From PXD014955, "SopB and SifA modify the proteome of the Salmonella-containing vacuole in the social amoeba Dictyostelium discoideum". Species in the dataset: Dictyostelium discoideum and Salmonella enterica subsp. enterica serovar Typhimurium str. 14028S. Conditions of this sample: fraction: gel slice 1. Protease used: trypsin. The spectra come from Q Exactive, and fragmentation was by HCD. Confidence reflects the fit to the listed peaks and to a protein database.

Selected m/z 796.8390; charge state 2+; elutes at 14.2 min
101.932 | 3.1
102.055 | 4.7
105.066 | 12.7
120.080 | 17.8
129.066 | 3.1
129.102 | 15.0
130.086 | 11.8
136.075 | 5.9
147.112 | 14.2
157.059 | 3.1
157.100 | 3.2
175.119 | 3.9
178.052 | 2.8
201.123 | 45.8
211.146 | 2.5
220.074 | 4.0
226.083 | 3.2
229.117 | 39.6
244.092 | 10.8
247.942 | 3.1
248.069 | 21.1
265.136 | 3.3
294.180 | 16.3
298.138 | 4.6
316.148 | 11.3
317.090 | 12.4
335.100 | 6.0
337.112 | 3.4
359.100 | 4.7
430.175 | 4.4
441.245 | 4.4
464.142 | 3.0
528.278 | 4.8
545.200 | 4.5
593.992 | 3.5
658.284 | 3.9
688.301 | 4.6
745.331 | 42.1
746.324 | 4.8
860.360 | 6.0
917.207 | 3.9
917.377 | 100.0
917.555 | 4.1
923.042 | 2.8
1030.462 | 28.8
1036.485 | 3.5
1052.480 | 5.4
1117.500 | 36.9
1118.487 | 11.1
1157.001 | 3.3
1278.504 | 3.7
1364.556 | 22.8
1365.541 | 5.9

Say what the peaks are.
y8+ at 917.377; a2+ at 201.123; y6+ at 745.331; b2+ at 229.117; y10+ at 1117.500; y9+ at 1030.462; y12+ at 1364.556; internal-SC[+57.0215] at 248.069; immonium F at 120.080; y2+ at 294.180; y1-H2O+ at 129.102; y1+ at 147.112; internal-SC[+57.0215]S-H2O at 317.090; y1-NH3+ at 130.086; b3+ at 316.148; y7+ at 860.360; internal-SC[+57.0215]S at 335.100; y4+ at 528.278; immonium E at 102.055; b3-H2O+ at 298.138; b5-H2O+ at 545.200; y3+ at 441.245; internal-SC[+57.0215]-CO at 220.074; b6-H2O+ at 658.284; internal-ESC[+57.0215]S at 464.142

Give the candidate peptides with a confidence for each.
* VESC[+57.0215]SIGDGC[+57.0215]SFFK	99%

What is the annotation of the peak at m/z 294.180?
At m/z 294.180: y2+, corresponding to the last 2 residues (FK), charge 1+.

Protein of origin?
Probable polyketide synthase 16 (pks16, Q869W9, Dictyostelium discoideum), residues 1099 to 1112; number of other genes with the same peptide: 1.

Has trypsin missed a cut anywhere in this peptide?
The peptide contains none.